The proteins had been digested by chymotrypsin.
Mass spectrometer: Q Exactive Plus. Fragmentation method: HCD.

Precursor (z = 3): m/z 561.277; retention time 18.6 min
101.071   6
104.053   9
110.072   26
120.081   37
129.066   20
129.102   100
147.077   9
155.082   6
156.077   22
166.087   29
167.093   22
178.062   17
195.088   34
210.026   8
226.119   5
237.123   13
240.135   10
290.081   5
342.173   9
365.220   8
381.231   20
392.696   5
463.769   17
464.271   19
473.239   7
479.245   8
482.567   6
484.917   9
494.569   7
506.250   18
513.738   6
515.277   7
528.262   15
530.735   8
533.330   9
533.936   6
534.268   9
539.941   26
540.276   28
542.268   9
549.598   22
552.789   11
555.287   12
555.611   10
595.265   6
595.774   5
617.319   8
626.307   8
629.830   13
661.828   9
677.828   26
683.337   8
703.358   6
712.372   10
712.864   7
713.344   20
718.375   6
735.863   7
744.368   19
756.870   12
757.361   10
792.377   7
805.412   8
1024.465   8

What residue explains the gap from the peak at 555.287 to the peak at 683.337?
Gap 128.050: glutamine (Q), residue mass 128.059.

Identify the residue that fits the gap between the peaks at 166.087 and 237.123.
Observed 71.036, residue mass 71.037, matched to alanine (A).

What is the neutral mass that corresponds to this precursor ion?
In daltons, 1680.809, from (m/z − 1.00728) × 3.

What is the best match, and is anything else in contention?
* GHGRFQTM(+15.99)EEKKAF, 99%

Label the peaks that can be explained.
{"101.071": "Imm-Q", "104.053": "Imm-M", "110.072": "Imm-H", "120.081": "Imm-F", "166.087": "y1", "167.093": "a2", "195.088": "b2", "237.123": "y2", "342.173": "b6^2", "365.220": "y3", "392.696": "b7^2", "530.735": "b9^2", "539.941": "parent-CH4SO^3", "540.276": "parent-CH4SO^3 13C", "542.268": "y13^3", "555.287": "b5", "595.265": "b10^2", "683.337": "b6", "712.372": "y12-CH4SO^2", "735.863": "y12-NH3^2", "744.368": "y12^2"}